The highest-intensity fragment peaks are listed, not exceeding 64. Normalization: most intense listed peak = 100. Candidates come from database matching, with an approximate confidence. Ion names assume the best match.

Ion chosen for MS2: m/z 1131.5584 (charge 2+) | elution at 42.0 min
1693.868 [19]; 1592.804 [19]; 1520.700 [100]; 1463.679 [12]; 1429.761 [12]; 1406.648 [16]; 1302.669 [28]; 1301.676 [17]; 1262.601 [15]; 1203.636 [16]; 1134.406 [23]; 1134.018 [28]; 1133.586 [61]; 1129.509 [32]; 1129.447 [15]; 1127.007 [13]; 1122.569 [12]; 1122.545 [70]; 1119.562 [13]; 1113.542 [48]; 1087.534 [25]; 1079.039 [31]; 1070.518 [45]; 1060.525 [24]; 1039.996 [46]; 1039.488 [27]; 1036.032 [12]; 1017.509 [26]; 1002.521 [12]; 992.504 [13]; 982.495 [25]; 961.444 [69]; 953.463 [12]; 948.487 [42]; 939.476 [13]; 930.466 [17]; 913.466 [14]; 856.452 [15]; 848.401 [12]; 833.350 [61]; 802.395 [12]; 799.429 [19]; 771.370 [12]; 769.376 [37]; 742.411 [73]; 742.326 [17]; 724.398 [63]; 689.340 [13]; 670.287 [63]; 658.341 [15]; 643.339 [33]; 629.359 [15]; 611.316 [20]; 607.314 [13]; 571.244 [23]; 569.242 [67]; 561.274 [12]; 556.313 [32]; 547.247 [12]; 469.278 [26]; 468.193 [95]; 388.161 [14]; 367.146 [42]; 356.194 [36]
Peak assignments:
367.146: y4
468.193: y5
569.242: y6
670.287: y7
833.350: y8
961.444: y9
1262.601: y12
1406.648: y14
1463.679: y15
1520.700: y16
982.495: y21++
1039.488: y23++
356.194: b5
469.278: b6
556.313: b7
643.339: b8
742.411: b9
799.429: b10
856.452: b11
913.466: b12
1087.534: b14
1301.676: b16
1429.761: b17
1592.804: b18
1693.868: b19
948.487: b21++
1079.039: b24++
724.398: b9-H2O
939.476: b21-H2O++
1070.518: b24-NH3++
1122.545: precursor-H2O++
1039.996: y23++ isotope
1302.669: b16 isotope
Shortlist:
1. AIGGGLSSVGGGSSTIKYTTTSSSS - 99%
Modified residues: none
Formula: C93H156N26O39
Monoisotopic mass: 2261.1023 Da
Mass error: -0.0 ppm
Explained intensity: 68%
Bonds covered: 19 of 24
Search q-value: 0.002
Source protein: Keratin, type II cytoskeletal 6A (KRT6A, P02538)
Position in protein: 534-558
Precursor neutral mass: 2261.102 Da
Termini: one end was not made by the enzyme

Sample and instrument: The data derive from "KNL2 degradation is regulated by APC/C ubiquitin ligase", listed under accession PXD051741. The sample was prepared from Arabidopsis thaliana. Experimental condition: extract: IgG bead affinity purification, in-gel tryptic digest. The proteins had been digested by trypsin. Instrument used: maXis.